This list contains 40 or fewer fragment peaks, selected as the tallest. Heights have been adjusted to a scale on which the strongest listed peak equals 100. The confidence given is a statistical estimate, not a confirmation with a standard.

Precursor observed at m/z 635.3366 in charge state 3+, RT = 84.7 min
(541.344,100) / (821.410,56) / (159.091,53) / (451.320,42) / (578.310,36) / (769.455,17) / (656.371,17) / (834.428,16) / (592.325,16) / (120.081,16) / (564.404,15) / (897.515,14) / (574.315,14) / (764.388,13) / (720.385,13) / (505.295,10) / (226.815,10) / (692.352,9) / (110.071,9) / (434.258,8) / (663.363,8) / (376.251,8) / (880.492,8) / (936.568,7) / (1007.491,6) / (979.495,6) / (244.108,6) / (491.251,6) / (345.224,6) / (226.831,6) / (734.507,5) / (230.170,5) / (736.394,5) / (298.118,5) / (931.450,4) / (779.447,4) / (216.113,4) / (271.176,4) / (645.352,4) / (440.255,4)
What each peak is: y_3 (345.22) | y_5 (541.34) | y_5++ (271.18) | y_6 (656.37) | y_7 (769.46) | y_8 (897.52) | b_1 (376.25) | b_3 (578.31) | b_4 (764.39) | b_5 (821.41) | b_6 (1007.49) | y_8-NH3 (880.49) | y_8-H2O++ (440.26) | a_4 (736.39) | a_6 (979.50) | int(WG-CO) (216.11) | int(WG) (244.11) | W immonium (159.09)
Possible peptides:
1) [TMTpro]-ASDWGWQIDPVGLR 99%
Error: -1.7 ppm
Share of listed intensity explained: 61%
Backbone bonds with an ion: 9 of 13
Precursor neutral mass: 1902.988 Da
Probably mixed in: [TMTpro]-EASAGNFADLLAHSDGLIK[TMTpro] (4+), giving y_1 (451.32) | b_2 (505.30) | y_2 (564.40) | b_3 (592.33) | b_4 (663.36) | b_5 (720.39) | y_4 (734.51) | b_6 (834.43) | y_6 (936.57)

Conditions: Digested with trypsin. Data were collected on Orbitrap Fusion Lumos.